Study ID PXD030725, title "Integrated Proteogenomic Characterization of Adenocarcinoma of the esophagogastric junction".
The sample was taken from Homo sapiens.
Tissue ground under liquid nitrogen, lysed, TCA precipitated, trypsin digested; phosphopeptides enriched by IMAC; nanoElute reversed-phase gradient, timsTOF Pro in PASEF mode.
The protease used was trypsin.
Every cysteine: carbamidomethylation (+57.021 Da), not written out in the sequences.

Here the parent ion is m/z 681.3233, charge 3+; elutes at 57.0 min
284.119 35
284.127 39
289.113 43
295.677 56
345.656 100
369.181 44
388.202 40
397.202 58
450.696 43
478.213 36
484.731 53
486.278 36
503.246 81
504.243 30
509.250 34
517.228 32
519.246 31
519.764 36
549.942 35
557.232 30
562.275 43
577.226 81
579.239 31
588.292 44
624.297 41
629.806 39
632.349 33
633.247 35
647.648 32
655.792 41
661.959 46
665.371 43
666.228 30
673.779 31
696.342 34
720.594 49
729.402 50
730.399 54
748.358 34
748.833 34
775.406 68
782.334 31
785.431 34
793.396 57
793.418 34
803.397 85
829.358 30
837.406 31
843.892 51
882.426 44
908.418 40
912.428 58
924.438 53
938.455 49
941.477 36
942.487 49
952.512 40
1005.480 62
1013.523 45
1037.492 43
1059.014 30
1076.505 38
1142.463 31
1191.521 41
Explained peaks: b5^2 (289.11) | b6^2 (345.66) | y7^2 (397.20) | y9^2 (503.25) | b9^2 (519.25) | b5 (577.23) | y6-64 (632.35) | y6 (696.34) | y7-64 (729.40) | y7 (793.40) | b7 (803.40) | y15^2 (837.41) | y8 (908.42) | y9-64 (941.48) | y9 (1005.48) | b9 (1037.49) | y10 (1076.51)
Best candidate: HACHALLYAPDPGM[+15.9949]LFGR (probable)
PTMs: oxidation on M14
Monoisotopic mass: 2040.9662 Da
Intensity explained: 32%
Bond coverage: 9 of 17
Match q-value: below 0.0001
Organism: Homo sapiens
Neutral mass: 2040.948 Da